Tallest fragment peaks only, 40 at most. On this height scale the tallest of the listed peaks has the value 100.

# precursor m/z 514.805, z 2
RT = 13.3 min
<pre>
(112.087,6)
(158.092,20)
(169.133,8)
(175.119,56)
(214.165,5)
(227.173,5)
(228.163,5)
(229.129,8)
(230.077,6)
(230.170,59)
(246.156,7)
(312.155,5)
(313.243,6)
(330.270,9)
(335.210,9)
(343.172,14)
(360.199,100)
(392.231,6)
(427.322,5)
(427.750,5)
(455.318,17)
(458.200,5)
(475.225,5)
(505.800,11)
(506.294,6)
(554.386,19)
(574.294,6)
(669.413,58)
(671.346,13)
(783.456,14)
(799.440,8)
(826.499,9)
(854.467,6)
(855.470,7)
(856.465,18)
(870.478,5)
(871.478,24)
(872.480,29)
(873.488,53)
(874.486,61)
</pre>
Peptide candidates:
1) (+229.16)-KPVDNAR [85%]
2) K(+229.16)PVDNAR [10%]
These differ only in where the modification sits.
Modifications: a TMT 6/10/11-plex tag on the N-terminus | Elemental formula: C41[13C]4H78N13[15N]O13 | Theoretical neutral mass: 1027.5977 Da | From protein: Filamin B (Flnb, A0A0G2JXT8) | Position in protein: 193-199
Fragment ions, taking the likeliest candidate:
- 112.087: imm(R-NH3)
- 158.092: y1-NH3
- 175.119: y1
- 229.129: y2-NH3
- 230.077: internal DN
- 230.170: whole tag
- 246.156: y2
- 312.155: internal PVD
- 330.270: a1
- 335.210: b4^2+
- 343.172: y3-NH3
- 360.199: y3
- 392.231: b5^2+
- 427.322: a2
- 427.750: b6^2+
- 455.318: b2
- 458.200: y4-NH3
- 475.225: y4
- 505.800: precursor-H2O^2+
- 506.294: precursor-NH3^2+
- 554.386: b3
- 574.294: y5
- 669.413: b4
- 671.346: y6
- 783.456: b5

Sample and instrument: The sample originates from Rattus norvegicus. The digesting enzyme was trypsin. Run on Q Exactive, fragmented with HCD.